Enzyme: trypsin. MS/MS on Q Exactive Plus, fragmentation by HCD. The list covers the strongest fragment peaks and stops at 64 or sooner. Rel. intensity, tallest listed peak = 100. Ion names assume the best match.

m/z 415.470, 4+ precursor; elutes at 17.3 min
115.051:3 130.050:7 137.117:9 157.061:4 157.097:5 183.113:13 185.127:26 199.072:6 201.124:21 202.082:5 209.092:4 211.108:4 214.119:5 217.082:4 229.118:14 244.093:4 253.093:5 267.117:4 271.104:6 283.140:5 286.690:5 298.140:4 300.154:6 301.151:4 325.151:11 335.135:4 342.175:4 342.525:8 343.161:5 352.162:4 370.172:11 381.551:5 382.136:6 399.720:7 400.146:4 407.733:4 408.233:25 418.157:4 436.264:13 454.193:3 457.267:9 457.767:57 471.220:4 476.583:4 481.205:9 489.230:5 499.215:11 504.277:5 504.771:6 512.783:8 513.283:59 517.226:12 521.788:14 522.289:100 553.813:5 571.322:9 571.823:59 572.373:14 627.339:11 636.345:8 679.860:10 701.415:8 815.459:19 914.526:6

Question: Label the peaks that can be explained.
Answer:
mz,ion
115.051,internal GG
157.097,b2
185.127,y1
199.072,internal SE-H2O
201.124,internal EV-CO
202.082,internal GGS
211.108,internal EV-H2O
214.119,b3
217.082,internal SE
229.118,internal EV
244.093,internal NE
283.140,b4-H2O
286.690,y4++
300.154,y2
301.151,b4
325.151,internal EVN-H2O
343.161,internal EVN
370.172,b5-H2O
381.551,y9+++
399.720,y6-NH3++
408.233,y6++
436.264,y3
457.767,y7++
489.230,a6
499.215,b6-H2O
513.283,y8-H2O++
517.226,b6
522.289,y8++
571.823,y9++
572.373,y4
627.339,y10-H2O++
636.345,y10++
679.860,y11++
701.415,y5
815.459,y6
914.526,y7

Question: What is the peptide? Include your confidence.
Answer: VGGSSEVEVNEK(+8.01)K(+8.01)DR(+10.01) 99%

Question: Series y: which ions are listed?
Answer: y1, y2, y3, y4, y5, y6, y7, y8, y9, y10 and y11.

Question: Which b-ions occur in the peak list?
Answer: b2, b3, b4 and b6.

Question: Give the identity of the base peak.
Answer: m/z 522.289 corresponds to y8++, i.e. the last 8 residues (EVNEKKDR), charge 2+.